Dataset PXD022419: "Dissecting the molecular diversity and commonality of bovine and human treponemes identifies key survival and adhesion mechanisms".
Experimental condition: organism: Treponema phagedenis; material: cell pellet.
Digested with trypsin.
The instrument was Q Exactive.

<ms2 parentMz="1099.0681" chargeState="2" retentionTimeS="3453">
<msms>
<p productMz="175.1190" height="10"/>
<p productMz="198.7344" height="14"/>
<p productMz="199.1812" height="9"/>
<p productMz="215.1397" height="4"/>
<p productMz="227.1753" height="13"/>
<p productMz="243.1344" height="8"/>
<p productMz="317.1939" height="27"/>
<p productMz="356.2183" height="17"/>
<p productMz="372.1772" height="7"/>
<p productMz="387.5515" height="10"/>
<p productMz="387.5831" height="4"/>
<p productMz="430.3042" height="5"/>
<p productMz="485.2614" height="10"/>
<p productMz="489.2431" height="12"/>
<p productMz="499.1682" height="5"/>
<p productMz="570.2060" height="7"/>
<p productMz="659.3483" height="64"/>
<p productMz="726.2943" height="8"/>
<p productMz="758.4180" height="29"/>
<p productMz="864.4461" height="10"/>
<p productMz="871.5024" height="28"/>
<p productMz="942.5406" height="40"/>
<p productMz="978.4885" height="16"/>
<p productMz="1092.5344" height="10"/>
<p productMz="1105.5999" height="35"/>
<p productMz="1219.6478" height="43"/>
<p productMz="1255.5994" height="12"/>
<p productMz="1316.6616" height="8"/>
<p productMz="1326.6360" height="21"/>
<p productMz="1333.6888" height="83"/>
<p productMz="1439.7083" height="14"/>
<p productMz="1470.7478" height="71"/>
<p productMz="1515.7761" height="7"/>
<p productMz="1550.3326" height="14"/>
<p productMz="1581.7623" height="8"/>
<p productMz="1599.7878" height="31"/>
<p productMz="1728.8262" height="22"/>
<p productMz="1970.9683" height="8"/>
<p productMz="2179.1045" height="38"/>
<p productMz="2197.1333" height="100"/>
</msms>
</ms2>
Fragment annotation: 2197.1333 is p, 1333.6888 is y13, 1470.7478 is y14, 659.3483 is y7, 1219.6478 is y12, 942.5406 is y10, 1105.5999 is y11, 1599.7878 is y15, 758.4180 is y8, 871.5024 is y9, 317.1939 is y3, 1728.8262 is y16, 1326.6360 is b11, 356.2183 is b3, 978.4885 is b8, 1439.7083 is b12, 227.1753 is b2, 1255.5994 is b10, 489.2431 is y5, 1092.5344 is b9, 485.2614 is internal-LELE, 175.1190 is y1, 864.4461 is b7, 199.1812 is a2, 243.1344 is internal-LE, 1970.9683 is y18, 1316.6616 is y13-NH3, 372.1772 is internal-ELE, 215.1397 is internal-LE-CO
Top hit: ILELEEHNNYALVGLGDAAR
ID confidence: firm
Other possibilities: none found
Modifications: none; Molecular formula: C96H153N27O32; Calculated monoisotopic mass: 2196.1175 Da; Intensity explained: 86%; Bond coverage: 15 of 19; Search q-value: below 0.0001; Protein match: Tetratricopeptide repeat protein (FUT82_09805, A0A0B7GSI5); Measured neutral mass: 2196.122 Da; Order taken from the database: G14-L15, G16-D17